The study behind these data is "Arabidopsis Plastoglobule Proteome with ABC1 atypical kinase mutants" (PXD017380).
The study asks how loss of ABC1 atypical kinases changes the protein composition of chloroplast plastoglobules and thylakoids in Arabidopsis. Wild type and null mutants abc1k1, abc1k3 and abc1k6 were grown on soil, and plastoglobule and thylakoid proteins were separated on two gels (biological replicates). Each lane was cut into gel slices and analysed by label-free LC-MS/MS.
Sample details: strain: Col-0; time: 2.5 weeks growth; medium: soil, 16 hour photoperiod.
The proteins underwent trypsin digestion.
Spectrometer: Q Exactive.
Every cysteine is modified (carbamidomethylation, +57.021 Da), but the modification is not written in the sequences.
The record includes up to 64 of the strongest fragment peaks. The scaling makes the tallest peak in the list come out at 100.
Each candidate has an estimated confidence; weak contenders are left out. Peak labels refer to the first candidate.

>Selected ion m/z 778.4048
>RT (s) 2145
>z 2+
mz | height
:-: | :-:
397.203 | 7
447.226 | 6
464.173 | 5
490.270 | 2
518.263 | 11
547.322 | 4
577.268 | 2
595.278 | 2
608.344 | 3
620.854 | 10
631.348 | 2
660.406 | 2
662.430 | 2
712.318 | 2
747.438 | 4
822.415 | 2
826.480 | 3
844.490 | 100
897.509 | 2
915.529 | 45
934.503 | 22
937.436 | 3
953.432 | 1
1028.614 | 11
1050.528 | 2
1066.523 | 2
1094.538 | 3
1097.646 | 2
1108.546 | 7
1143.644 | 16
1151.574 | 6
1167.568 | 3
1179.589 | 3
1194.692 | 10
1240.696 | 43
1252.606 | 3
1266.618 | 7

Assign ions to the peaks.
mz,ion
547.322,y5+
660.406,y6+
747.438,y7+
844.490,y8+
915.529,y9+
1028.614,y10+
1143.644,y11+
1240.696,y12+
620.854,y12++
712.318,b7+
826.480,y8-H2O+

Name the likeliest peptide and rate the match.
EGEPS[+27.9949]IAPSLTLTGR (confidence 90%)